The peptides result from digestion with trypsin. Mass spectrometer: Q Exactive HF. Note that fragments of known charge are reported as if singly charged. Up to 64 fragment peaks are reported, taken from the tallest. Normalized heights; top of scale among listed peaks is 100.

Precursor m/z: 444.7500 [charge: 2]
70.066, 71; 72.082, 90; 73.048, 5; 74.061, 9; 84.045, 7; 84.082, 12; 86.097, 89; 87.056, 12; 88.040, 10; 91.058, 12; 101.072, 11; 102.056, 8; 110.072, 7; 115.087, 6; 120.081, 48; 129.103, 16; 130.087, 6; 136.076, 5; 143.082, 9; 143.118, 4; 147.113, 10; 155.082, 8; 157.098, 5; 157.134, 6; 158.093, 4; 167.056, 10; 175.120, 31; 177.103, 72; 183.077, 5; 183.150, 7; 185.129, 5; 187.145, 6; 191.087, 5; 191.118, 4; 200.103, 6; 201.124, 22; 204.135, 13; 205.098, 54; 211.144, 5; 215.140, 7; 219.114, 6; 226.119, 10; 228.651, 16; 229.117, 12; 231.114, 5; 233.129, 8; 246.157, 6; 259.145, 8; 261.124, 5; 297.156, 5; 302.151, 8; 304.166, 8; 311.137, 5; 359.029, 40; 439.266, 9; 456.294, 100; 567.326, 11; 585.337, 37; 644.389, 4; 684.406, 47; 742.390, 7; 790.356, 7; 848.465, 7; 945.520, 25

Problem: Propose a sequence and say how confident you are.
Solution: GFVEPIAR
Chance of being right: 99%

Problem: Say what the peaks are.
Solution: 175.120: y1+; 246.157: y2+; 456.294: y4+; 228.651: y4++; 585.337: y5+; 684.406: y6+; 205.098: b2+; 304.166: b3+; 158.093: y1-NH3+; 439.266: y4-NH3+; 567.326: y5-H2O+; 177.103: a2+; 157.134: internal IA-CO; 183.150: internal PI-CO; 185.129: internal IA; 211.144: internal PI; 70.066: imm. P; 72.082: imm. V; 84.045: imm. E-H2O; 86.097: imm. L/I; 102.056: imm. E; 120.081: imm. F

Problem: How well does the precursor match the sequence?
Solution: Calculated m/z: 444.7505; error: -1.2 ppm.

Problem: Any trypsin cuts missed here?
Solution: No site was missed.

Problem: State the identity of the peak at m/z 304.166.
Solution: m/z 304.166 corresponds to b3+, i.e. the first 3 residues (GFV), charge 1+.